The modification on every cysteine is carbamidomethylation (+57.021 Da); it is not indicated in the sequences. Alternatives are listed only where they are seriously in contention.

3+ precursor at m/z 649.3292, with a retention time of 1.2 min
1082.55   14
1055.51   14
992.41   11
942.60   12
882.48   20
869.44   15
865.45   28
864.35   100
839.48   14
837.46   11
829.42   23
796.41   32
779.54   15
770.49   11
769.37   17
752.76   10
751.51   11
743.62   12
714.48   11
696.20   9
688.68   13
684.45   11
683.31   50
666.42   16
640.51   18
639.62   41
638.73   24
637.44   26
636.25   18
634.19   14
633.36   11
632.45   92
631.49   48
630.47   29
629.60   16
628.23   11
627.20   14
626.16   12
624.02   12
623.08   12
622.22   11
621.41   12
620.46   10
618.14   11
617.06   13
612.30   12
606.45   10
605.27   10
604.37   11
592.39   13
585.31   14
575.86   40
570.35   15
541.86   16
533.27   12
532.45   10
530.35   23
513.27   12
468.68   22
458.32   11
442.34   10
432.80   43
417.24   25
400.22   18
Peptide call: VENVQILSAQPANMFER
Probability correct: 0.99
Modifications: none
Calculated monoisotopic mass: 1944.9727 Da
Stretches of unproven order: V1-V4, P11-A12, N13-R17
Assignments: 432.80 y7(2+), 442.34 b8(2+) or b4, 532.45 y9(2+), 541.86 b10(2+), 570.35 b5, 575.86 y10(2+), 632.45 y11(2+), 683.31 b6, 684.45 b6 13C, 696.20 y5, 752.76 y13(2+), 796.41 b7, 864.35 y7, 865.45 y7 13C, 992.41 y8, 1082.55 b10

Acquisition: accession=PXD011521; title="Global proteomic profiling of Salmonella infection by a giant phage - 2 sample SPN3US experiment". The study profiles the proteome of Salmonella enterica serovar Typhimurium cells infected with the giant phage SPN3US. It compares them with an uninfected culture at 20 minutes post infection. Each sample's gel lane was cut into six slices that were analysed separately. For digestion, trypsin was used. Mass spectrometer used: LTQ Orbitrap Velos. The fragment scans are low resolution (about ±0.5 m/z).